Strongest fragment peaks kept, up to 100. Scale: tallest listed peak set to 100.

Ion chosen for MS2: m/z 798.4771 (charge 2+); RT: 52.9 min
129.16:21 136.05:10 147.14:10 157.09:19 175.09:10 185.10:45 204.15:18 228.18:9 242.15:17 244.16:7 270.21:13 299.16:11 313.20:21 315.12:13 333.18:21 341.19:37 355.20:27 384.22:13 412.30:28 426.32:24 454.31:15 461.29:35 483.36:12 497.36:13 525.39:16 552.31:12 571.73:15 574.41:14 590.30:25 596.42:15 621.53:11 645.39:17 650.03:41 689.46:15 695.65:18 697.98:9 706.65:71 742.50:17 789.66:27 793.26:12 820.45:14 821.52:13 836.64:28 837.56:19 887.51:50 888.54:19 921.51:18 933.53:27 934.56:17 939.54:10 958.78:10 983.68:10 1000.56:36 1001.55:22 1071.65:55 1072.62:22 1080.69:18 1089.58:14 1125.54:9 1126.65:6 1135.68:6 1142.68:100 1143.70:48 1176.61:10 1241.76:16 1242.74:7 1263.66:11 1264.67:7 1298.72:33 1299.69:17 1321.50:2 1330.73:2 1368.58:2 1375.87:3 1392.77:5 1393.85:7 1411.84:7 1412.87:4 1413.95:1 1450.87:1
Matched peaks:
ion	m/z
y1 +K	147.14
y2 +G	204.15
y3 +E	333.18
y4 +K	461.29
y5 +I	574.41
y6 +A	645.39
y8 +NQ	887.51
y9 +I	1000.56
y10 +A	1071.65
y11 +A	1142.68
y12 +V	1241.76
y12 2+	621.53
y13 +G	1298.72
y13 2+	650.03
y14 +L	1411.84
y14 2+	706.65
b2 +IA	185.10
b4 +LG	355.20
b5 +V	454.31
b6 +A	525.39
b7 +A	596.42
b12	1135.68
b13 +K	1263.66
b14 +E	1392.77
y1-H2O	129.16
y14-H2O	1393.85
b10-H2O	933.53
b14-NH3	1375.87
a2	157.09
a3	270.21
a5	426.32
a6	497.36
precursor-H2O 2+	789.66
y8 13C	888.54
y9 13C	1001.55
y10 13C	1072.62
y11 13C	1143.70
y12 13C	1242.74
b13 13C	1264.67
y13 13C	1299.69
y14 13C	1412.87
Peptide: IALGVAAINQAIKEGK [confident, 99%]
Modified residues: none
Molecular formula: C71H126N20O21
Precursor error: -0.6 ppm
Share of listed intensity explained: 65%
Cleavages seen: 13 of 15
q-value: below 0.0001
Observed mass: 1594.940 Da
Order taken from the database: I1-A2, N9-Q10

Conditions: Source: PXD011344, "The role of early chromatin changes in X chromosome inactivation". Organism of origin: Mus musculus. Sample conditions: strain: TX1072 female embryonic stem cell line or derived clone; material: embryonic stem cell nuclear extract; extract: anti-FLAG immunoprecipitation, on-bead digest. The digesting enzyme was trypsin. Instrument and fragmentation method: Orbitrap Fusion, HCD. Fragments were measured at unit resolution, so match them within 0.5 m/z.